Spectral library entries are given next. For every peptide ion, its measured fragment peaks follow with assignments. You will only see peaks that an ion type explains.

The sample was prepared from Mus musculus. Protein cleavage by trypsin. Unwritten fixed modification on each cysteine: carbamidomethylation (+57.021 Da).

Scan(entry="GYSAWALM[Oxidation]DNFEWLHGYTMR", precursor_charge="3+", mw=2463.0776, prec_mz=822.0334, mass=[110.072,120.081,131.081,136.076,157.133,159.076,159.091,175.119,185.128,193.097,221.092,230.129,258.123,261.127,263.070,277.117,290.113,306.159,308.124,316.128,327.145,329.161,345.156,361.150,377.112,379.163,382.679,391.161,407.208,416.195,532.259,537.244,565.234,570.268,610.270,627.291,636.281,670.321,727.336,747.325,764.349,784.852,826.371,858.360,877.435,882.913,914.908,918.431,950.431,1011.472,1011.965,1043.468,1063.512,1192.555,1339.624,1453.667,1568.703], ab=[12,27,6,60,8,8,66,23,7,74,36,13,30,7,7,7,73,7,34,11,5,7,17,38,5,10,12,16,17,10,5,9,9,10,6,85,7,6,18,6,100,16,18,20,46,16,24,18,27,6,9,12,51,32,16,10,13], ann=["H immonium","F immonium","int(SA-28)","Y immonium","int(AL-28)","int(SA)","W immonium","y1","int(AL)","a2","b2","int(AW-28)","int(AW)","int(LM[Oxidation])","int(M[Oxidation]D)","int(FE)","b3-18","y2","b3","int(EW)","int(SAW-18)","int(AWA)","int(SAW)","b4-18","int(M[Oxidation]DN)","b4","y6^2+","int(NFE)","y3","int(SAWA)","y8^2+","a5","b5","y4","y5-17","y5","b6","y10^2+","y11^2+","y6-17","y6","y12^2+","y13-64^2+","y13^2+","y7","y14-64^2+","y14^2+","y15-64^2+","y15^2+","y16-64^2+","y16-64^2+ M+1","y16^2+","y8","y9","y10","y11","y12"])
Estimated probability: 0.99